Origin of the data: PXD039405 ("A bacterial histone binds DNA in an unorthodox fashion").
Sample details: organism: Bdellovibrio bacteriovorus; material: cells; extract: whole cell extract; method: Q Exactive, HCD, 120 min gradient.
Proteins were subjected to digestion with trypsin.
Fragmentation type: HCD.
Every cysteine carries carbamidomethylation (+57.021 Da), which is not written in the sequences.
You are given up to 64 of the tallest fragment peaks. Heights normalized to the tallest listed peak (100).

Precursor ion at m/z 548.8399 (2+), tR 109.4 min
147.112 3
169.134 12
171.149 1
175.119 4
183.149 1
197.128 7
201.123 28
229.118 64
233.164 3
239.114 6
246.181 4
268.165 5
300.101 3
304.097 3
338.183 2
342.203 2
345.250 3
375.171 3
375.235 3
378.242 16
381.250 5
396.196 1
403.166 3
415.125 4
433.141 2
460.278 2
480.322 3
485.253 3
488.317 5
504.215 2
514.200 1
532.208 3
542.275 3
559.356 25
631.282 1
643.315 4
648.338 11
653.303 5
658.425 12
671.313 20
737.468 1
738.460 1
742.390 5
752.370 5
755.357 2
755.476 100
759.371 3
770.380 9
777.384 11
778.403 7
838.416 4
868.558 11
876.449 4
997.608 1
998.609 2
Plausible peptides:
1. VELPVALVTR (uncertain, 50%)
2. VEIPVALVTR (uncertain, 50%)
Mass alone cannot separate the I and L versions.
Neutral mass: 1095.665 Da
Ion assignments (first sequence):
147.112 3 unassigned
169.134 12 PV-CO internal
171.149 1 unassigned
175.119 4 y1
183.149 1 unassigned
197.128 7 PV internal
201.123 28 a2
229.118 64 b2
233.164 3 unassigned
239.114 6 unassigned
246.181 4 unassigned
268.165 5 PVA internal
300.101 3 unassigned
304.097 3 unassigned
338.183 2 unassigned
342.203 2 b3
345.250 3 unassigned
375.171 3 unassigned
375.235 3 y3
378.242 16 y7++
381.250 5 LPVA internal
396.196 1 unassigned
403.166 3 unassigned
415.125 4 unassigned
433.141 2 unassigned
460.278 2 unassigned
480.322 3 unassigned
485.253 3 unassigned
488.317 5 y4
504.215 2 unassigned
514.200 1 unassigned
532.208 3 unassigned
542.275 3 unassigned
559.356 25 y5
631.282 1 unassigned
643.315 4 unassigned
648.338 11 unassigned
653.303 5 unassigned
658.425 12 y6
671.313 20 unassigned
737.468 1 y7-H2O
738.460 1 unassigned
742.390 5 unassigned
752.370 5 unassigned
755.357 2 unassigned
755.476 100 y7
759.371 3 unassigned
770.380 9 unassigned
777.384 11 unassigned
778.403 7 unassigned
838.416 4 unassigned
868.558 11 y8
876.449 4 unassigned
997.608 1 y9
998.609 2 unassigned
Probably mixed in: HTVFGEVVEGMDVVK, 3+, precursor 549.28. Ions: 147.112 -> y1, 239.114 -> b2, 246.181 -> y2, 338.183 -> b3, 345.250 -> y3, 460.278 -> y4, 485.253 -> b4, 542.275 -> b5, 648.338 -> y6, 671.313 -> b6, 770.380 -> b7, 777.384 -> y7, 876.449 -> y8